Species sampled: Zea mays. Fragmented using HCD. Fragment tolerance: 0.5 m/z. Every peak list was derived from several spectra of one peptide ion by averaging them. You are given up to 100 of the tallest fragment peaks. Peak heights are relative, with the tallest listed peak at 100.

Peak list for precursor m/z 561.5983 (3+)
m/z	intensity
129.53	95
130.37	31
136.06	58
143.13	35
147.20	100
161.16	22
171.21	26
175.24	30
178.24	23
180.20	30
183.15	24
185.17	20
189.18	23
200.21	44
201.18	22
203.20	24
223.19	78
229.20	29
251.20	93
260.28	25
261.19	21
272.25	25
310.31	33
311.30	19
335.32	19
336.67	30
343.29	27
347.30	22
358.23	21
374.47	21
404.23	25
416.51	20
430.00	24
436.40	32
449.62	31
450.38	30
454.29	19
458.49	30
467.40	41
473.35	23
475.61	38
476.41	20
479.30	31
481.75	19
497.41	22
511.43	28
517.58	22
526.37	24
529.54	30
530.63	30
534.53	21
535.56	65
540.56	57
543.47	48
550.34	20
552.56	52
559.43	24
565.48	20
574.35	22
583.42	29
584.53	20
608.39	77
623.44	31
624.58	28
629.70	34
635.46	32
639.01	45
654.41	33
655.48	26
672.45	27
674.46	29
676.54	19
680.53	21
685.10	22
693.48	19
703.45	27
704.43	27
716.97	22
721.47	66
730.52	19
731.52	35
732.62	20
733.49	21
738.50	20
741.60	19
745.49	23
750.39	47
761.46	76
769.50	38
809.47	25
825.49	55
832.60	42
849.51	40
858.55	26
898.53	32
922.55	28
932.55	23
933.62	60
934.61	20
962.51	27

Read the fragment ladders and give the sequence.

A precursor at m/z 561.5983 with charge 3+ means a neutral mass of 1681.773 Da.

y-ion ladder, read starting at the C-terminus, from H2O plus a proton (19.018):
y1 147.20: +128.18 = K/Q
y2 260.28: +113.08 = L/I
y ion 623.44: +363.16 = a stretch that the mass alone does not identify
y ion 738.50: +115.06 = D
y ion 825.49: +86.99 = S
y ion 962.51: +137.02 = H
Subtract the last y ion from the whole peptide (MH+): 720.27 = a stretch that the mass alone does not identify

b series from the N-terminal end, starting value H+ (1.007):
b2 251.20: +250.19 = maybe C + F, or C + M(+15.99), or H + L/I, or S + Y; order not shown
b4 479.30: +228.10 = maybe D + L/I, or E + V, or M + P, or N + N; order not shown
b5 608.39: +129.09 = E
b6 721.47: +113.08 = L/I
b7 858.55: +137.08 = H

So far the sequence reads <250.19><228.10>ELHSD<363.16>L(K/Q), with masses in place of the unread parts. I and L are not distinguished.

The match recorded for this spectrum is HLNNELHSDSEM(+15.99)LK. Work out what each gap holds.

HL weighs 250.143, for the gap of 250.19.
NN weighs 228.086, for the gap of 228.10.
SEM(+15.99) weighs 363.110, for the gap of 363.16.
Its calculated mass is 1681.773 Da, and the precursor gives 1681.773.

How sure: very strong, 99%
Labelled peaks: y1 at 147.20 | b3(2+) at 183.15 | a2 at 223.19 | b2 at 251.20 | y2 at 260.28 | b3-H2O at 347.30 | b7(2+) at 430.00 | b12(3+) at 475.61 | b4 at 479.30 | y8(2+) at 481.75 | b10(2+) at 574.35 | b5 at 608.39 | y5 at 623.44 | b11(2+) at 639.01 | a6 at 693.48 | b6-H2O or b12-H2O(2+) at 703.45 | y12(2+) at 716.97 | b6 at 721.47 | y6 at 738.50 | y7 at 825.49 | b7 at 858.55 | y8 at 962.51